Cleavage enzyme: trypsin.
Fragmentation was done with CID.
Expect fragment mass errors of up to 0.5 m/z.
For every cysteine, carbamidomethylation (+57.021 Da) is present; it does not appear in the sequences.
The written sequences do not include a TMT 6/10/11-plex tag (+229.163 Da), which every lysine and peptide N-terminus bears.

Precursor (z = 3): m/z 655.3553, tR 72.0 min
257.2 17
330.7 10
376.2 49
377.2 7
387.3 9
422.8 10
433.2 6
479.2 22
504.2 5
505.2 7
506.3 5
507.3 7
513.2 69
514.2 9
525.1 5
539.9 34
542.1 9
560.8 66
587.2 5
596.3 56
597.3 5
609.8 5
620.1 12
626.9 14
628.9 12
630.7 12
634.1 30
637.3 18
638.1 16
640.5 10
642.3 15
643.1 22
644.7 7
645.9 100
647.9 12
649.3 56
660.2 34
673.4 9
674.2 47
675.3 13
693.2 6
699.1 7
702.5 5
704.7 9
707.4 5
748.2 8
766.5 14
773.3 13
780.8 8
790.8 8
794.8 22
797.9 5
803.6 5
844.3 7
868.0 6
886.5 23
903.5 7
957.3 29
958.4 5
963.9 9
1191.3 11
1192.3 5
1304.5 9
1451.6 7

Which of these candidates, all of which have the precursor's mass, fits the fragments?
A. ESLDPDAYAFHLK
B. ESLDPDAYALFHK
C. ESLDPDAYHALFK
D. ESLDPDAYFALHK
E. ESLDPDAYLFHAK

The answer is B. How many b and y ions match? 16 for A, 21 for B, 14 for C, 16 for D and 12 for E.

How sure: 99%
Peak annotations:
y2^2 257.2
y3^2 330.7
y1 376.2
y1 isotope 377.2
y4^2 387.3
y5^2 422.8
b7^2 479.2
y6^2 504.2
y2 513.2
y2 isotope 514.2
y7^2 539.9
b3-NH3 542.1
b8^2 560.8
b9-H2O^2 587.2
b9^2 596.3
y9-NH3^2 or y9-H2O^2 637.3
y3-H2O 642.3
y9^2 645.9
precursor-H2O^3 649.3
y3 660.2
b4 674.2
b4 isotope 675.3
y4 773.3
y12^2 803.6
y5 844.3
b7 957.3
b7 isotope 958.4
b10 1304.5
b11 1451.6